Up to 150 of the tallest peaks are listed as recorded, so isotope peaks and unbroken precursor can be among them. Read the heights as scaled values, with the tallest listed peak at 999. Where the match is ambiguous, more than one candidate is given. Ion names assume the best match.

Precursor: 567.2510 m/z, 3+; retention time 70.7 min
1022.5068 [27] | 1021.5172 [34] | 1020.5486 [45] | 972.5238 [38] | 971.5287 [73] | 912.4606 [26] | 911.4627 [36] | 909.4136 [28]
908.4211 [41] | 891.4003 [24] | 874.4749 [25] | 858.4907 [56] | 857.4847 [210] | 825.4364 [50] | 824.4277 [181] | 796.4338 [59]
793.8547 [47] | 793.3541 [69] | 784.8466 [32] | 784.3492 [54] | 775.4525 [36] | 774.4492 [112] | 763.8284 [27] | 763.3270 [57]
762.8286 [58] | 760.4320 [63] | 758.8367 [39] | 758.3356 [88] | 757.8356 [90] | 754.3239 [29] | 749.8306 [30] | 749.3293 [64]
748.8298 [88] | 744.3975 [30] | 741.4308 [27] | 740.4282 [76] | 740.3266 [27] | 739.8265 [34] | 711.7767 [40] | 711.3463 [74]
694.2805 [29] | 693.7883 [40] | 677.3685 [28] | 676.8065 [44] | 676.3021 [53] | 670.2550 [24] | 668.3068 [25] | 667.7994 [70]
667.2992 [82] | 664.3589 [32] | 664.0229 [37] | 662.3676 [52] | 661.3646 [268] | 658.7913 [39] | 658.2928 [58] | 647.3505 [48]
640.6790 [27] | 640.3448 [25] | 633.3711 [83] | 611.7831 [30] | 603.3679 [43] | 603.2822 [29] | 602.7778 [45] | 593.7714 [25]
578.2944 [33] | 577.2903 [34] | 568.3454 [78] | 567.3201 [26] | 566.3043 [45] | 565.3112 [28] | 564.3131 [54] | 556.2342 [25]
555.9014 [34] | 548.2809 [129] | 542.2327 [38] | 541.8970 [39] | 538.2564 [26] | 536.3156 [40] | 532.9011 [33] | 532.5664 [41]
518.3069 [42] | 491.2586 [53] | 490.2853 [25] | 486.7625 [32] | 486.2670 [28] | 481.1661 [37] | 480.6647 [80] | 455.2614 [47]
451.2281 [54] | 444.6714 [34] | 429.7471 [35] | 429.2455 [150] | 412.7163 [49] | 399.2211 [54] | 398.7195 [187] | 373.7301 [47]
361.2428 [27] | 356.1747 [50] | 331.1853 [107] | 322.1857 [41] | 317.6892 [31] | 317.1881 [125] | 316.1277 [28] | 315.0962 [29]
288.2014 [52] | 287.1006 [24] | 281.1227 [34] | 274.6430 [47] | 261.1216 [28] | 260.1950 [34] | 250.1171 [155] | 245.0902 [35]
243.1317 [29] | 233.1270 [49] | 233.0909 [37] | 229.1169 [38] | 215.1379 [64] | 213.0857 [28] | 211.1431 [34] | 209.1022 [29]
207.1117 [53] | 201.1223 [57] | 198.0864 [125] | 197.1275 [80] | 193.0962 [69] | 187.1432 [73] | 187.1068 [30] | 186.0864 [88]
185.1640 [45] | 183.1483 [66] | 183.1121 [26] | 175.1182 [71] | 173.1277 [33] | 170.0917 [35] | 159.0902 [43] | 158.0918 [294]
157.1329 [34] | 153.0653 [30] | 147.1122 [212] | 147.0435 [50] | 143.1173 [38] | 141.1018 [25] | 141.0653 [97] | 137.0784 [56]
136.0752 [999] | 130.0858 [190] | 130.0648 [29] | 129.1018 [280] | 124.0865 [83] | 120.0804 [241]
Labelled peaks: 129.1018: y1-H2O | 130.0858: y1-NH3 | 136.0752: imm. Y | 137.0784: imm. Y 13C | 147.1122: y1 | 158.0918: a2 | 186.0864: b2 | 260.1950: y2 | 361.2428: y3 | 490.2853: y4 | 538.2564: y9-H2O^2 | 602.7778: y10-H2O^2 | 603.2822: y10-H2O^2 13C | 603.3679: y5 | 611.7831: y10^2 | 667.2992: y11-H2O^2 | 667.7994: y11-H2O^2 13C | 668.3068: y11-H2O^2 13C2 | 670.2550: b11^2 | 676.3021: y11^2 | 676.8065: y11^2 13C | 711.7767: b12-H2O^2 | 740.4282: y6 | 741.4308: y6 13C | 748.8298: y12-H2O^2 | 749.3293: y12-H2O^2 13C | 749.8306: y12-H2O^2 13C2 | 757.8356: y12^2 | 758.3356: y12^2 13C | 758.8367: y12^2 13C2 | 784.3492: y13-H2O^2 | 784.8466: y13-H2O^2 13C | 793.3541: y13^2 | 793.8547: y13^2 13C
Best candidate: NAYEESLDHLETLK plus a calcium ion in place of two protons (+37.947 Da), site not determined
Assignment confidence: very likely
Could also be: none
Protein's organism: Mus musculus

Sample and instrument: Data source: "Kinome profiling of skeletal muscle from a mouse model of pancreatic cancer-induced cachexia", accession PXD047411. The sample was taken from Mus musculus. Sample details: strain: C57BL/6J; material: quadriceps muscle; extract: multiplexed kinase inhibitor bead enrichment. enzyme=trypsin. Tandem mass spectra were obtained on Q Exactive HF by means of HCD fragmentation.